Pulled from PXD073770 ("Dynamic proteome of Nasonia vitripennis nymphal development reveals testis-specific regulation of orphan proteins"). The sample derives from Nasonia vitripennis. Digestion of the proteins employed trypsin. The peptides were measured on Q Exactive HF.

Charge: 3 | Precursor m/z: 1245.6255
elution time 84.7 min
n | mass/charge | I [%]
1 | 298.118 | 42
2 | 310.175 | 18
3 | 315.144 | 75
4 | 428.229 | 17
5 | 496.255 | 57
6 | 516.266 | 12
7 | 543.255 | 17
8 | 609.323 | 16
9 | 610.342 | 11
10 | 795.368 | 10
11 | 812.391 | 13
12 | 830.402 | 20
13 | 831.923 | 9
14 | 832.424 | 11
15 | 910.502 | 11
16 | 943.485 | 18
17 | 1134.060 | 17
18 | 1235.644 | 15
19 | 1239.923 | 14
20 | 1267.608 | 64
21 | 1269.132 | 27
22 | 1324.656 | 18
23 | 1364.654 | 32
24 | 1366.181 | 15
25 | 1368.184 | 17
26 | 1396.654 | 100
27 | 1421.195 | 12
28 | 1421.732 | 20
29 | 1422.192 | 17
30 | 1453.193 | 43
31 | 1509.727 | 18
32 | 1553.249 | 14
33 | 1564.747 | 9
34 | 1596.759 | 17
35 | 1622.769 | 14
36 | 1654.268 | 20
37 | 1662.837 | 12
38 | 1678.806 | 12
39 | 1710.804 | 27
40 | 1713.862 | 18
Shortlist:
1. WQLDSSLIGSNPGLGFRPM[Oxidation]PPESNVESTLIWYK: strong, 90%
Elemental formula: C170H256N42O51S
Monoisotopic mass: 3733.8450 Da
Precursor mass error: +2.6 ppm
Matched intensity: 40%
Bonds covered: 12 of 32
Protein match: Sodium/potassium-transporting ATPase subunit beta-2 (100120521, A0A7M7G561)
Taxon: Nasonia vitripennis
Measured neutral mass: 3733.855 Da
Labelled peaks:
ion	m/z
b(2)-NH3	298.118
y(2)	310.175
b(2)	315.144
b(3)	428.229
y(3)	496.255
b(4)	543.255
b(7)-H2O	812.391
b(7)	830.402
y(14)++	831.923
y(14)++ M+1	832.424
y(7)	910.502
b(8)	943.485
b(21)++	1134.060
y(23)++	1324.656
y(24)++	1368.184
y(14)	1662.837